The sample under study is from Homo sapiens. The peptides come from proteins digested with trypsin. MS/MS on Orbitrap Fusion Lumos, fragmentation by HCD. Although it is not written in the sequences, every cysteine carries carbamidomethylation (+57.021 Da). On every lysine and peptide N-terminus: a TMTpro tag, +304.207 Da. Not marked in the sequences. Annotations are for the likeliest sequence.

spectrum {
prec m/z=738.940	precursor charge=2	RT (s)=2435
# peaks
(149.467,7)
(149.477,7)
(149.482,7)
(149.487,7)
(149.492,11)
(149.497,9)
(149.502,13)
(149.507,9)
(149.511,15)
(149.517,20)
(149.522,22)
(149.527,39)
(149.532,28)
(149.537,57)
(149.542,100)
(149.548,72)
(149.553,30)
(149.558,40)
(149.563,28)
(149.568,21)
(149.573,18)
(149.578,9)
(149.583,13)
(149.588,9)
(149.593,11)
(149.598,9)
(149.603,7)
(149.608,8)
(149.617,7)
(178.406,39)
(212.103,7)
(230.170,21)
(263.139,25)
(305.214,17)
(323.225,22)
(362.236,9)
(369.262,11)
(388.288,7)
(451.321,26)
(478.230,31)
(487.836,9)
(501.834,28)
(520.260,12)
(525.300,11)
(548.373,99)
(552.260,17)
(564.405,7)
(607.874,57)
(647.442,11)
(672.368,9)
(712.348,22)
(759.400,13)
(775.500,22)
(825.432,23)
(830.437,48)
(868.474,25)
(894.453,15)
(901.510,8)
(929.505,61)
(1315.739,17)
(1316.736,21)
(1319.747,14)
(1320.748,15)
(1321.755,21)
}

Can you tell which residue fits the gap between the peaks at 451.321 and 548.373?
The observed gap, 97.052, agrees with the residue mass of proline (P), 97.053.

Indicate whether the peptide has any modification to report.
Modifications to report: none.

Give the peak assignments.
451.321 = y1; 548.373 = y2; 647.442 = y3; 362.236 = b1; 525.300 = b2; 672.368 = b3; 759.400 = b4; 830.437 = b5; 929.505 = b6; 901.510 = a6; 305.214 = cleaved tag

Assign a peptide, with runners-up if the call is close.
GYFSAVPK
Confidence: 0.99

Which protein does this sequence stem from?
Rab GTPase-activating protein 1 (RABGAP1, Q9Y3P9), residues 305 to 312.

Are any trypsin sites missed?
None.

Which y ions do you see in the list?
y1, y2 and y3.